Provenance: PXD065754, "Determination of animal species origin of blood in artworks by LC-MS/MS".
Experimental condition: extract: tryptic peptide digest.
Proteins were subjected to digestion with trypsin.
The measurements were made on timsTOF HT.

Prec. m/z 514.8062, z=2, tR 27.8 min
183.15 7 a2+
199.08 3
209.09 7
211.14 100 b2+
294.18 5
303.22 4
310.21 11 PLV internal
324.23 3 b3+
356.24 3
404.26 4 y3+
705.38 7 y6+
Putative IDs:
- IPLVSDTKR, probability 85%
Mods: none
Formula: C45H81N13O14
Mass error: -4.6 ppm
Matched intensity: 86%
Bonds covered: 3 of 8
Neutral mass: 1027.598 Da